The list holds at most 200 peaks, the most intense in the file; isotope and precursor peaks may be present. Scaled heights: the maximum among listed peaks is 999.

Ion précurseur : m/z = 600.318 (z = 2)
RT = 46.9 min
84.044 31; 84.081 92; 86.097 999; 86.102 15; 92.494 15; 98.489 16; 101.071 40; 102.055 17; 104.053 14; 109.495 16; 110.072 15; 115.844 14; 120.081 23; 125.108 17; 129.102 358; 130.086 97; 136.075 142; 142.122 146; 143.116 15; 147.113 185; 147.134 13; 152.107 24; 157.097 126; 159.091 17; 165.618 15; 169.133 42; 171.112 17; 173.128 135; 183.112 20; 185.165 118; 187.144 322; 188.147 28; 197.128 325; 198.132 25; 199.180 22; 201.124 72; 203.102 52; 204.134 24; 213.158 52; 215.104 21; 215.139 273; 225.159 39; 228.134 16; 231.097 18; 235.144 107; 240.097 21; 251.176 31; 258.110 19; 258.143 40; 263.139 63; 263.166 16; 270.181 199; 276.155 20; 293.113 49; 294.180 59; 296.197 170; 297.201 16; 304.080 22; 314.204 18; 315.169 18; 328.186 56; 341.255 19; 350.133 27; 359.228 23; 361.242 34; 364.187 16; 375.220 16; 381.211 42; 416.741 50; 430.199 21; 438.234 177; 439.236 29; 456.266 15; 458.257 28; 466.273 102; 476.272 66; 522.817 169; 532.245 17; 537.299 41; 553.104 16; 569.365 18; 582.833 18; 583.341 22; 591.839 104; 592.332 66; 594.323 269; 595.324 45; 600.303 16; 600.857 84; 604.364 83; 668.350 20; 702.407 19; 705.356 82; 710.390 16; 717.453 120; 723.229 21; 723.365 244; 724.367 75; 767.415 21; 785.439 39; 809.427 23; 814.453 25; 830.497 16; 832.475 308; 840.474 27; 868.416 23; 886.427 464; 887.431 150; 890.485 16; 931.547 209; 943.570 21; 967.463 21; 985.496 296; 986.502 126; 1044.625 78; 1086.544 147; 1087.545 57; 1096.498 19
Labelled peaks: 84.044 E-H2O immonium, 84.081 K-NH3 immonium, 86.097 L/I immonium, 102.055 E immonium, 120.081 F immonium, 129.102 y1-H2O, 130.086 y1-NH3, 136.075 Y immonium, 147.113 y1, 173.128 internal TV-CO, 183.112 internal TV-H2O, 187.144 a2, 188.147 a2+i, 197.128 b2-H2O, 198.132 b2-H2O+i, 201.124 internal TV, 215.139 b2, 235.144 internal VY-CO, 263.139 internal VY, 293.113 internal YE, 294.180 y2, 296.197 b3-H2O, 297.201 b3-H2O+i, 314.204 b3, 350.133 internal YEG, 364.187 y3-NH3, 381.211 y3, 438.234 y4, 439.236 y4+i, 537.299 y5, 594.323 y6, 595.324 y6+i, 705.356 y7-H2O, 723.365 y7, 724.367 y7+i, 868.416 y8-H2O, 886.427 y8, 887.431 y8+i, 985.496 y9, 986.502 y9+i, 1086.544 y10, 1087.545 y10+i
Ranking:
#1 ITVYEGVGSFK (near certain)
Modifications: none
Share of listed intensity explained: 64%
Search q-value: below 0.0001
Apparently also in the isolation window: GVLVDIKDTIK/2 at m/z 600.86, with 157.097 b2, 270.181 b3, 361.242 y3, 476.272 y4, 604.364 y5, 717.453 y6, 832.475 y7, 840.474 b8, 931.547 y8, 1044.625 y9

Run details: Sample origin: Maribacter sp. MAR_2009_72. Sample conditions: strain: MAR_2009_72 (DSM 29384); material: cells; medium: HaHa_100V with 0.3 g/L casamino acids; treatment: galactose; dose: 2 g/L; time: harvest at OD600 0.25. Digestion of the proteins employed trypsin. Acquisition details: instrument Q Exactive HF, fragmentation HCD.